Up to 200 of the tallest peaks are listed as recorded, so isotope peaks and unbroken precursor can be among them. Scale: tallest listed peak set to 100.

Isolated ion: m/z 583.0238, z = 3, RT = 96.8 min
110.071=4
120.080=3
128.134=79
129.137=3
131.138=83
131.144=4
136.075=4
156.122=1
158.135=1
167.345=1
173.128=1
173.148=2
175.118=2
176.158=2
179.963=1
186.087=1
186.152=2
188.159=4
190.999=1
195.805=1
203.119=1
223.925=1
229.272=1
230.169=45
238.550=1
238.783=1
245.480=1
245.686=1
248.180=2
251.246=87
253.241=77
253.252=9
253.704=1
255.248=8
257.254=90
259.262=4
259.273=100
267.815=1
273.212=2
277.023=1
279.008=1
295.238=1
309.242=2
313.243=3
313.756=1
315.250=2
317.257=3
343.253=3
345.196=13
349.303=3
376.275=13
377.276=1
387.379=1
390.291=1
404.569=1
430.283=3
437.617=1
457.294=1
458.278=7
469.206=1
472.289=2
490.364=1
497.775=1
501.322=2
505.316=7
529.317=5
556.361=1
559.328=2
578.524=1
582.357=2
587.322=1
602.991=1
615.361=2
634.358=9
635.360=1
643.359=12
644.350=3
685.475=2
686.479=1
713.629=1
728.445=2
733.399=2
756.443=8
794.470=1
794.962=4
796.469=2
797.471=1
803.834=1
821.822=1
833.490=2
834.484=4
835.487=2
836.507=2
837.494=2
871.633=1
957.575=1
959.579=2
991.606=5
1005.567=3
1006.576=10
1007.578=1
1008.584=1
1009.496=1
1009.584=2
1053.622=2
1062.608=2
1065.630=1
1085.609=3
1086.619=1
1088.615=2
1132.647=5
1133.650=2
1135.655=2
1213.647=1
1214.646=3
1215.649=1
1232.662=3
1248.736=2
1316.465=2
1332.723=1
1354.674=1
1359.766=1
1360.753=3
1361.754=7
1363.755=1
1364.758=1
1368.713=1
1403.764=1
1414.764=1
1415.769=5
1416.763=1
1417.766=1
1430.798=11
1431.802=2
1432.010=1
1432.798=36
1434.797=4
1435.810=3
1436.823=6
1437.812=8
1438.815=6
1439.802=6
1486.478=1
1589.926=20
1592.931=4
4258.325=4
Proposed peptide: [+229.1629]-DLANIK[+229.1629]EEK[+229.1629] [high, 90%]
PTMs: a TMT 6/10/11-plex tag on the N-terminus, a TMT 6/10/11-plex tag on K6 and a TMT 6/10/11-plex tag on K9 | Calculated monoisotopic mass: 1746.0496 Da | Error: -0.0 ppm | Explained intensity: 30% | Backbone bonds with an ion: 8 of 8 | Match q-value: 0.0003 | Residues whose order the peaks leave open: none
Fragment ions:
376.275  y1
505.316  y2
634.358  y3
345.196  b1
458.278  b2
529.317  b3
643.359  b4
756.443  b5
430.283  a2
501.322  a3
615.361  a4
728.445  a5
230.169  whole tag
128.134  reporter ion
129.137  reporter ion
131.138  reporter ion
131.144  reporter ion
377.276  y1 isotope
635.360  y3 isotope

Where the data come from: Sample species: Mytilus galloprovincialis. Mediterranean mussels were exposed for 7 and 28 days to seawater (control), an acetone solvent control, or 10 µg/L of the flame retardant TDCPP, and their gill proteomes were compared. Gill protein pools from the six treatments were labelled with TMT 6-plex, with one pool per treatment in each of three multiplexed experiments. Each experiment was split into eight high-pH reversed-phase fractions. Experimental condition: run type: fraction series; material: gills; mixed conditions: control, solvent control (acetone) and TDCPP 10 µg/L at 7 and 28 days; extract: high pH reversed-phase peptide fraction; fraction: fraction 4. The peptides come from proteins digested with trypsin. Measured on LTQ Orbitrap Elite.